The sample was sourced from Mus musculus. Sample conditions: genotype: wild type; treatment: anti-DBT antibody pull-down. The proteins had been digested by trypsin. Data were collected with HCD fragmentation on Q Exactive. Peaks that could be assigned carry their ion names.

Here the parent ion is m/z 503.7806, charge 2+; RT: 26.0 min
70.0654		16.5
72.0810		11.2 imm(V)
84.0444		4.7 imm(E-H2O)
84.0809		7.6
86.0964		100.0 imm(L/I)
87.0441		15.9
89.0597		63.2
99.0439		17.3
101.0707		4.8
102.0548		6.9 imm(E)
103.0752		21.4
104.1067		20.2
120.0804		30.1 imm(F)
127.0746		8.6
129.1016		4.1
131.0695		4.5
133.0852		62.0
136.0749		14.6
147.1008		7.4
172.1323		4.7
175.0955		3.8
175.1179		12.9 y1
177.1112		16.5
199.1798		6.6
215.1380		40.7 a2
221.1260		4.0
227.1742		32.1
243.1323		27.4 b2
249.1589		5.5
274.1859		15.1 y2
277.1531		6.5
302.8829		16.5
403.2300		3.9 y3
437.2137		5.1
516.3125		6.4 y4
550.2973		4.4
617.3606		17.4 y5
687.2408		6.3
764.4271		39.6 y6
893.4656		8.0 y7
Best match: LEFTLEVR
Estimated probability: 99%
Alternatives: none
Molecular formula: C46H75N11O14
Monoisotopic mass: 1005.5495 Da
Matched intensity: 46%
Backbone bonds with an ion: 7 of 7